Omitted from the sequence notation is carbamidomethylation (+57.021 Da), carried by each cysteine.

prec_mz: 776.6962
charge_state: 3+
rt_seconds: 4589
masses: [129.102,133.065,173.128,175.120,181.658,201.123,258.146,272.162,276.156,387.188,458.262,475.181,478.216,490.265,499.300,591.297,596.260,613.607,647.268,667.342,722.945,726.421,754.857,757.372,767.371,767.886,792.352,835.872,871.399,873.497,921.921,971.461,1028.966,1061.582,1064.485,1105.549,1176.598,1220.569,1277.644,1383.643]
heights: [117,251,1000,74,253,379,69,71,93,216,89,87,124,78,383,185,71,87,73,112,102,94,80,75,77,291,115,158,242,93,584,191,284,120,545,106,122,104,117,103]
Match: SLADVTASAEYDKEAADLSDEK (prob. 99%)
Chemical formula: C97H154N24O42; Precursor error: +0.7 ppm; Intensity explained: 64%; From protein: Protein translocase subunit SecA 2 (secA2, P9WGP3); Location: 61-82; Organism: Mycobacterium tuberculosis; Observed mass: 2327.067 Da; Residues whose order the peaks leave open: S1-L2, A9-E10, K13-D17, S19-D20, E21-K22
Fragment annotation:
129.102 → y_1-H2O+
173.128 → a_2+
201.123 → b_2+
258.146 → y_2-H2O+
272.162 → b_3+
276.156 → y_2+
387.188 → b_4+
478.216 → y_4+
591.297 → y_5+
767.371 → b_15-H2O++
792.352 → y_14++
835.872 → y_15++
871.399 → y_16++
921.921 → y_17++
971.461 → y_18++
1028.966 → y_19++
1064.485 → y_20++
1105.549 → y_10+
1220.569 → y_11+
1383.643 → y_12+

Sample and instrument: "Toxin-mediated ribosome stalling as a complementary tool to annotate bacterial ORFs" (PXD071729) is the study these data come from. The sample was prepared from Mycobacterium tuberculosis H37Rv. The digestion used trypsin. MS used: Orbitrap Eclipse.